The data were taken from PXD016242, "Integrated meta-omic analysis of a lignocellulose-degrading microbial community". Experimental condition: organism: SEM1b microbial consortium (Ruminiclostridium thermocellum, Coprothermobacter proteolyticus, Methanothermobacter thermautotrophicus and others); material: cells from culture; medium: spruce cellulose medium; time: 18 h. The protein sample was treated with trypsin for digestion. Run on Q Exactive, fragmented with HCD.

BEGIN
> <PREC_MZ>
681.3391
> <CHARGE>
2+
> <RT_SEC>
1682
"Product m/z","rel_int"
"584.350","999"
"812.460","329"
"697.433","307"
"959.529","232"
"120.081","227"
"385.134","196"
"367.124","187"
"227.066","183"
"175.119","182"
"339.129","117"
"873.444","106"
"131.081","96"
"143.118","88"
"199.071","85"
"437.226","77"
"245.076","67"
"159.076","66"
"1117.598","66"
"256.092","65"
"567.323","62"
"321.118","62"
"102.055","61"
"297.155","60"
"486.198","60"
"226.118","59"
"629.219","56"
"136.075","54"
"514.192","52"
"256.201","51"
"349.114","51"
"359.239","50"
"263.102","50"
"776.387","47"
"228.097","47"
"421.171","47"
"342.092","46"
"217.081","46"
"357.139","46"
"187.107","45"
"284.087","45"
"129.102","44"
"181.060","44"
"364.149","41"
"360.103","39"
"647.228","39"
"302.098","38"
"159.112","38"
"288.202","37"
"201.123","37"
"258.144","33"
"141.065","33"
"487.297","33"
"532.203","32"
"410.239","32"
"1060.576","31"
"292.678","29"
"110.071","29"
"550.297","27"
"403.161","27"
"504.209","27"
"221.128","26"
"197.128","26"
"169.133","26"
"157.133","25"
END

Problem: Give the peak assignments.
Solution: 175.119 y1; 288.202 y2; 359.239 y3; 487.297 y4; 584.350 y5; 697.433 y6; 812.460 y7; 959.529 y8; 1060.576 y9; 1117.598 y10; 245.076 b2; 302.098 b3; 567.323 y5-NH3; 550.297 y10-H2O++; 227.066 b2-H2O; 284.087 b3-H2O; 385.134 b4-H2O; 532.203 b5-H2O; 647.228 b6-H2O; 102.055 a1; 217.081 a2; 131.081 internal GT-CO; 141.065 internal GT-H2O; 159.076 internal GT; 226.118 internal PQ; 263.102 internal FD; 297.155 internal PQA; 364.149 internal TFD; 410.239 internal IPQA; 421.171 internal DGTF; 120.081 Imm-F

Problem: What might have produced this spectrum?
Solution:
1. EDGTFDIPQALR: firm, 99%

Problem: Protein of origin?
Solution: Serine--tRNA ligase (serS, B5Y8D8, Coprothermobacter proteolyticus), residues 402 to 413.

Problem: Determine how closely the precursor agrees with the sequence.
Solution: The expected m/z is 681.3384, making the error +1.0 ppm.

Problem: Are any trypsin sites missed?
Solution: No missed sites.

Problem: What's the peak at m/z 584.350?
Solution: The m/z 584.350 peak is y5, meaning the last 5 residues (PQALR), charge 1+.